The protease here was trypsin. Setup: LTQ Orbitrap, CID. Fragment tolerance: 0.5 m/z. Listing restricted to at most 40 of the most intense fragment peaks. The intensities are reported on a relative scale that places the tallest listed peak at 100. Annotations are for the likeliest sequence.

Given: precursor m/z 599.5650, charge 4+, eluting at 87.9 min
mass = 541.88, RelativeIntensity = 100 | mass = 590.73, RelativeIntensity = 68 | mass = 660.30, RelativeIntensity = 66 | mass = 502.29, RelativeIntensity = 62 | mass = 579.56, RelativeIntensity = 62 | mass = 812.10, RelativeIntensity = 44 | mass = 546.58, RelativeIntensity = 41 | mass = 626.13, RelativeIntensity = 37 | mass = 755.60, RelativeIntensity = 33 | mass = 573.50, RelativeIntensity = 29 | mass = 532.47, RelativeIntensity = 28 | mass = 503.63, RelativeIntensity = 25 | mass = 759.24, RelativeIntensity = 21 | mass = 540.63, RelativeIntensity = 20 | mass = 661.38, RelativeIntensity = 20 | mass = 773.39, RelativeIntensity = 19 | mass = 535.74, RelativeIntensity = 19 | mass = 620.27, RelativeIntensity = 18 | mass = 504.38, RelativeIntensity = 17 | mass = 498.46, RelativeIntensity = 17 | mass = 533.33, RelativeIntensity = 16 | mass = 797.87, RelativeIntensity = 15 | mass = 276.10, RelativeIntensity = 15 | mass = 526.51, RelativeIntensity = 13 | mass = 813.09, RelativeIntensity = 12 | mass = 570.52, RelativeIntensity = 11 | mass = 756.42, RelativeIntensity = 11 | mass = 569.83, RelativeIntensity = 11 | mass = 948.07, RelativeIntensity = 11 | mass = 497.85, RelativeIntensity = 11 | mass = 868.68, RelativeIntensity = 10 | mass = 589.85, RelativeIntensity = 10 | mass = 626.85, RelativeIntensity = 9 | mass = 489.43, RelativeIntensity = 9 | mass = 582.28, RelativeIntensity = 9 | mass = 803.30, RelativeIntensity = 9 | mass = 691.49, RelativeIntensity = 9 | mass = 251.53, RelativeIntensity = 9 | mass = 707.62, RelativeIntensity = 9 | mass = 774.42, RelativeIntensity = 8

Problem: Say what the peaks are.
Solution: 541.88 (b14^3), 660.30 (y6), 502.29 (y4), 579.56 (b15^3), 812.10 (b14^2), 546.58 (y14^3), 755.60 (b13^2), 573.50 (y5 or b15-H2O^3), 759.24 (b7), 661.38 (y6+i), 773.39 (y7), 276.10 (y2), 868.68 (b15^2), 626.85 (y11^2), 691.49 (b12^2), 707.62 (b19^3), 774.42 (y7+i)

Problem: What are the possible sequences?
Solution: YGSPKPEIRDHTQILSAPETR
Chance of being right: 99%

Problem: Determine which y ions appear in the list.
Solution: y2, y4, y6, y7, y11 and y14.

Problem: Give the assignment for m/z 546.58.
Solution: The identity of the m/z 546.58 peak is y14^3: the last 14 residues (IRDHTQILSAPETR), charge 3+.

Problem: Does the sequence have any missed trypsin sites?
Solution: Yes, 1; the enzyme did not cut after R9.

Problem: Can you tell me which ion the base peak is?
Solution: m/z 541.88: b14^3, the first 14 residues (YGSPKPEIRDHTQI), charge 3+.